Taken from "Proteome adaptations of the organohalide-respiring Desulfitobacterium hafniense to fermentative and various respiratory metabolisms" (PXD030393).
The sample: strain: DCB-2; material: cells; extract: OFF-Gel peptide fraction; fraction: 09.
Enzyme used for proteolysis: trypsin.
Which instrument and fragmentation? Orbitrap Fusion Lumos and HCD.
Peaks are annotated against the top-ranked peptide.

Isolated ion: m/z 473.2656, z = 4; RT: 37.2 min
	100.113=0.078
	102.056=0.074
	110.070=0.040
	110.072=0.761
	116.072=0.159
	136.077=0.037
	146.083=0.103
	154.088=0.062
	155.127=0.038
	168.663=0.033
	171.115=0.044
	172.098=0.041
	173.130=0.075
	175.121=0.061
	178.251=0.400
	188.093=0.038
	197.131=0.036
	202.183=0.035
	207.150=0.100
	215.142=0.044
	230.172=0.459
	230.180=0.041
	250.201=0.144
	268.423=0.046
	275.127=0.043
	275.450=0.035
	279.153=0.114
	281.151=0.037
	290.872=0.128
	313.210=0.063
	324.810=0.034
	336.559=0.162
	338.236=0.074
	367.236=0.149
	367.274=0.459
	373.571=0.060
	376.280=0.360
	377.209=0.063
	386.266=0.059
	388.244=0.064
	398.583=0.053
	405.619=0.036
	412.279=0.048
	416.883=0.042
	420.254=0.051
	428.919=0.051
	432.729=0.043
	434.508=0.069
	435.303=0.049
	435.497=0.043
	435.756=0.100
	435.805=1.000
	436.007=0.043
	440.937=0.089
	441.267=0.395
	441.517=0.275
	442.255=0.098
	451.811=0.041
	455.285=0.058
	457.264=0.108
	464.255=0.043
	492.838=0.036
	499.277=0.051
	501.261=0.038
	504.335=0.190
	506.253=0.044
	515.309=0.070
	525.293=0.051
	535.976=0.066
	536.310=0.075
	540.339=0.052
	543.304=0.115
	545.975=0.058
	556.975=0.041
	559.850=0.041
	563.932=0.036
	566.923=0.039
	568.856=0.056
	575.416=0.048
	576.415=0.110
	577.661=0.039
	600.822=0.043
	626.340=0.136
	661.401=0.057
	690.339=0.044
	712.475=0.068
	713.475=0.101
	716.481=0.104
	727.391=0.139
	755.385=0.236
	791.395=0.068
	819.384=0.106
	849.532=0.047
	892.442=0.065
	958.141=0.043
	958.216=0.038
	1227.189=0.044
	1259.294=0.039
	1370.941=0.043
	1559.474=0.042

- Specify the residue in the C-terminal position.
  K, that is, lysine.

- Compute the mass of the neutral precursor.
  Evaluating 4 × (m/z − 1.00728) gives 1889.033 Da.

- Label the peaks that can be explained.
  E immonium (102.056), H immonium (110.072), whole tag (230.172), y3+++ (290.872), y4+++ (336.559), y2++ (367.274), y1 (376.280), b1 (377.209), y3++ (435.805), b2-CH4SO (442.255), prec-CH4SO++++ (457.264), y4++ (504.335), b2 (506.253), b3-CH4SO (543.304), y5-H2O++ (559.850), y5++ (568.856), b4-CH4SO (690.339), b5-CH4SO (819.384)

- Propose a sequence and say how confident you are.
    [TMT6plex]-M[Oxidation]ETM[Oxidation]EHHK[TMT6plex]K[TMT6plex]: very strong, 98%

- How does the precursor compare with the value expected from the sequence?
  The calculated m/z equals 473.2600; accordingly, the error equals +11.9 ppm.

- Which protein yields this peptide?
  Abortive infection protein (Dhaf_3241, B8G1K7), residues 1 to 9.

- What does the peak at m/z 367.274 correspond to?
  m/z: 367.274 | Ion: y2++ | Description: the last 2 residues (KK), charge 2+